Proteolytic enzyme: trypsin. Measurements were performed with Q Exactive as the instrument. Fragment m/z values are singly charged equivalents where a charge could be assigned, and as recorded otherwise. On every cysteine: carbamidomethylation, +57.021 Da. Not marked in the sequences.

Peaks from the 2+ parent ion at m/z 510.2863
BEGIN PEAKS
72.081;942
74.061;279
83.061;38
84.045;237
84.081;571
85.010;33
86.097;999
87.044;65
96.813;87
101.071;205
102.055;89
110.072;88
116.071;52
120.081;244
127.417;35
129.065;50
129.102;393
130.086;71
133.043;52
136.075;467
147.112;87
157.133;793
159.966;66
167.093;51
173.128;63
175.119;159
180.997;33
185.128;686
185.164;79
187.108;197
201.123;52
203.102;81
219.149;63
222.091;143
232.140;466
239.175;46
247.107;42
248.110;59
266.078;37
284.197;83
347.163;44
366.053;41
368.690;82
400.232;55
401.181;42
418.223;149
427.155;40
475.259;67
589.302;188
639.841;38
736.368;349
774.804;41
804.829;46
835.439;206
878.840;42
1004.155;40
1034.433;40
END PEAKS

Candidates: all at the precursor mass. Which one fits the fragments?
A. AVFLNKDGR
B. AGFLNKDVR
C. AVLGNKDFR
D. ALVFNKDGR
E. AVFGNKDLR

D, i.e. ALVFNKDGR. Matched ions (b and y): 5 for A, 2 for B, 4 for C, 11 for D and 1 for E.

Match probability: 0.99
Peak assignments: 175.119 y1; 232.140 y2; 347.163 y3; 475.259 y4; 589.302 y5; 736.368 y6; 368.690 y6 2+; 835.439 y7; 418.223 y7 2+; 185.128 b2; 284.197 b3; 157.133 a2; 72.081 imm V; 84.081 imm K-NH3; 86.097 imm L/I; 120.081 imm F